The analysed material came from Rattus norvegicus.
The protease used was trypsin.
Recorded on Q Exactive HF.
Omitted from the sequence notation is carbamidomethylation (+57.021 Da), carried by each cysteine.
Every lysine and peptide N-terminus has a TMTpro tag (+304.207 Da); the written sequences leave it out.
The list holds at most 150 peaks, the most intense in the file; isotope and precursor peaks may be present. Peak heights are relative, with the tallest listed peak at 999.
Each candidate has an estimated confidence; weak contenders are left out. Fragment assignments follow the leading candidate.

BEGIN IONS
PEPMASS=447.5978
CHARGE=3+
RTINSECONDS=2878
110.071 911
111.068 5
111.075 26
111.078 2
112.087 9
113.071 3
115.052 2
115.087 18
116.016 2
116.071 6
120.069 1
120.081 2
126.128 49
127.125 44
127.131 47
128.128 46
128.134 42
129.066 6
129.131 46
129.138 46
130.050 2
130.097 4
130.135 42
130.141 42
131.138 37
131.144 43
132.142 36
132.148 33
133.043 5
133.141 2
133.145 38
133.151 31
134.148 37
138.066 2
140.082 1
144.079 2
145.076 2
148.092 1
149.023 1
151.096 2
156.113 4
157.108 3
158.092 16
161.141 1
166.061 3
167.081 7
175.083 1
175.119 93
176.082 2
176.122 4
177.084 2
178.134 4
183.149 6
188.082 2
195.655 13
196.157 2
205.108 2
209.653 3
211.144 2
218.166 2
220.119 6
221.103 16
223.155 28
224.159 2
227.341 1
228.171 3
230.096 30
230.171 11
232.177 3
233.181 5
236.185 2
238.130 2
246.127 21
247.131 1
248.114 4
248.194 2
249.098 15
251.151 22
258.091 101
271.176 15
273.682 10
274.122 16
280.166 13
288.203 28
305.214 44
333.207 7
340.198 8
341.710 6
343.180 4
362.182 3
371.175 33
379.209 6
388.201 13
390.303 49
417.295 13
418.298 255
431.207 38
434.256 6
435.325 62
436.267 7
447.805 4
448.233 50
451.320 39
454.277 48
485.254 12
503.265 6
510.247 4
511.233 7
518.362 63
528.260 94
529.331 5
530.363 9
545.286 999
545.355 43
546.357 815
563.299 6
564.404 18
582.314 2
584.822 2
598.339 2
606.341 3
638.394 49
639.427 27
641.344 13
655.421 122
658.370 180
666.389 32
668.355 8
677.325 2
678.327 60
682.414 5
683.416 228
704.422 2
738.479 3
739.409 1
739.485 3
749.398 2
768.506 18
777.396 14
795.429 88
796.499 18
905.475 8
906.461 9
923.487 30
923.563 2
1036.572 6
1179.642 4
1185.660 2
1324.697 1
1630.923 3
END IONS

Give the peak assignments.
y1 +R (175.119), y2 +L (288.203), y4 +PC (545.286), y5 +L (658.370), y6 +H (795.429), y7 +Q (923.487), b1 +L (418.298), b2 +Q (546.357), b3 +H (683.416), b4 +L (796.499), y1-H2O (157.108), y1-NH3 (158.092), y2-NH3 (271.176), y3-NH3 (431.207), y4-NH3 (528.260), y5-NH3 (641.344), y7-NH3 (906.461), b2-NH3 (529.331), b3-NH3 (666.389), b3-H2O++ (333.207), a1 (390.303), a2 (518.362), a3 (655.421), a4 (768.506), int. LP-CO (183.149), int. LP (211.144), int. HL-CO (223.155), int. PC-CO (230.096), int. CL-CO (246.127), int. HL (251.151), int. PC (258.091), int. CL (274.122), int. LPC (371.175), int. QHL (379.209), imm. H (110.071), imm. R-NH3 (112.087), imm. C(cam) (133.043), cleaved tag (305.214), reporter (126.128), reporter (127.125), reporter (127.131), reporter (128.128), reporter (128.134), reporter (129.131), reporter (129.138), reporter (130.135), reporter (130.141), reporter (131.138), reporter (131.144), reporter (132.142), reporter (132.148), reporter (133.141), reporter (133.145), reporter (133.151), reporter (134.148), imm. H M+1 (111.075), y1 M+1 (176.122), int. HL-CO M+1 (224.159), int. CL-CO M+1 (247.131)

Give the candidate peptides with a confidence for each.
* LQHLPCLR, probability 99%

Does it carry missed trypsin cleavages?
No, none.

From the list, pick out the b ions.
b1, b2, b3 and b4.

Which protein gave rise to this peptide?
Microtubule-associated protein 1S (Map1s, P0C5W1), residues 438 to 445.